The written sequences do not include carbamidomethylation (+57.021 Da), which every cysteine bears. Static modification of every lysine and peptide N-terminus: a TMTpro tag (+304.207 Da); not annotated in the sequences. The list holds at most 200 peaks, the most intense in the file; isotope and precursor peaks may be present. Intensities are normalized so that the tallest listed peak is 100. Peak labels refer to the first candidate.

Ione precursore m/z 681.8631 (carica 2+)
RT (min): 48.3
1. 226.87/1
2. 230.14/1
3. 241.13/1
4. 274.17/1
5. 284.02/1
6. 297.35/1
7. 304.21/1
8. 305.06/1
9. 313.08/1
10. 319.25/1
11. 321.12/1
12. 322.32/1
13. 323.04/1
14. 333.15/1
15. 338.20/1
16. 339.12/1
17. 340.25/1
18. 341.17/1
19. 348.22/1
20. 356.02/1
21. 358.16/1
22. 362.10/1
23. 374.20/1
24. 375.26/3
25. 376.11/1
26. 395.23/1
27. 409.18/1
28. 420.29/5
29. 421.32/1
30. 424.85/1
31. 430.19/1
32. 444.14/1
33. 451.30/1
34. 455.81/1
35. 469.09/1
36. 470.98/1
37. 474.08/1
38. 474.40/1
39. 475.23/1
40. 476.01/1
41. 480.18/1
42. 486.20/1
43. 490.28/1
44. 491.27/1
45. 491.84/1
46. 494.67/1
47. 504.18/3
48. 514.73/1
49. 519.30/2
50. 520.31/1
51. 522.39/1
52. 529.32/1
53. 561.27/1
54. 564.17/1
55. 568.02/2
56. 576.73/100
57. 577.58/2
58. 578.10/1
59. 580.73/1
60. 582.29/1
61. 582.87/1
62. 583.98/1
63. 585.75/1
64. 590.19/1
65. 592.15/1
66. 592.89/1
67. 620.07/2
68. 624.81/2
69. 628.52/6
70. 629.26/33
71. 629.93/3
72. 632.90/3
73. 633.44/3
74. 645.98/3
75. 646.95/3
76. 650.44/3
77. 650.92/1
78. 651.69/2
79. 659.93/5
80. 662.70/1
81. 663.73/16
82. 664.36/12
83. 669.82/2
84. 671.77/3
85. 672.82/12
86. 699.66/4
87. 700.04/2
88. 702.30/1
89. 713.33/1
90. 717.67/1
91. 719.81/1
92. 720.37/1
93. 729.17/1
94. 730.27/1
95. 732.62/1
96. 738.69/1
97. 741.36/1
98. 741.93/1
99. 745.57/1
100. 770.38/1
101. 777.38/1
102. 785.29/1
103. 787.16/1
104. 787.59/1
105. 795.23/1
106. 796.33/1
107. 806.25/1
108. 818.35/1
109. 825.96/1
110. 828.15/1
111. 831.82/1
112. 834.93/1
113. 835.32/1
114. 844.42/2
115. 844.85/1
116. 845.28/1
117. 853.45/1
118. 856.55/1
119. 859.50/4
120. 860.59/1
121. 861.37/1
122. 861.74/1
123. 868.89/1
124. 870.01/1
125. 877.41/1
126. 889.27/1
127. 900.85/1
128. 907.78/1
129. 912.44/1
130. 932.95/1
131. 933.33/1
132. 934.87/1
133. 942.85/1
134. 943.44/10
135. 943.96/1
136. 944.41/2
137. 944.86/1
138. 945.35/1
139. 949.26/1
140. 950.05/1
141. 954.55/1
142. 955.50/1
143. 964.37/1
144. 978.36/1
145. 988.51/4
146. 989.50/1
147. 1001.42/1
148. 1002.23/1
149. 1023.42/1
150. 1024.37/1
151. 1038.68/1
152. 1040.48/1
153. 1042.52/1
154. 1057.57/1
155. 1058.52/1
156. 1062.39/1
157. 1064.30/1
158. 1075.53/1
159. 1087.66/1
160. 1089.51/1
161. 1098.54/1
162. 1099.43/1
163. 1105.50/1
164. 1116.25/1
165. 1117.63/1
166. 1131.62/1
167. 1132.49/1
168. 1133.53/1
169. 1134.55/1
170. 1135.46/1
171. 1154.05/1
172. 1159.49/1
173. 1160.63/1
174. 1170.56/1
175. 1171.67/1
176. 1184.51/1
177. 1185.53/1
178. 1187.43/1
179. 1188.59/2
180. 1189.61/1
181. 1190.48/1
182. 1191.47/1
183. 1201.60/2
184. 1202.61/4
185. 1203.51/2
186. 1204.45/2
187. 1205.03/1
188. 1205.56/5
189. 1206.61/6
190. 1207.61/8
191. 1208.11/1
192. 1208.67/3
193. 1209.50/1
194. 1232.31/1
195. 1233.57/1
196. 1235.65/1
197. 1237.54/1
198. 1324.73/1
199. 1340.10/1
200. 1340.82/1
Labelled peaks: 375.26 y3, 376.11 y3 iso1, 420.29 b1, 421.32 b1 iso1, 504.18 y4, 576.73 b3, 577.58 b3 iso1, 672.82 p-H2O^2, 844.42 y8, 859.50 b6, 860.59 b6 iso1, 943.44 y9, 988.51 b7, 989.50 b7 iso1, 1188.59 b9, 1189.61 b9 iso1
Shortlist:
1) DVGGPEESIR | 99%
Chemical formula: C51[13C]7H96N14[15N]2O21 | Calculated monoisotopic mass: 1361.7111 Da | Precursor error: +0.4 ppm | Matched intensity: 42% | Bonds covered: 6 of 9 | From protein: Cobalt-precorrin-2 C20-methyltransferase / Cobalt-precorrin-3b C17-methyltransferase (KY5_6084, A0A291QHM2) | Species: Streptomyces formicae | Order taken from the database: G4-E6, S8-I9

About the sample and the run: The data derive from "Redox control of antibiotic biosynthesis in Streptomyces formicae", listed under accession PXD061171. This sample is of Streptomyces formicae origin. Experimental condition: material: whole-cell biomass; medium: SFM agar; time: 5 days growth. Digestion was done with trypsin. Instrument = Orbitrap Eclipse; fragmentation = CID. Low-resolution MS/MS; allow 0.5 m/z on fragment masses.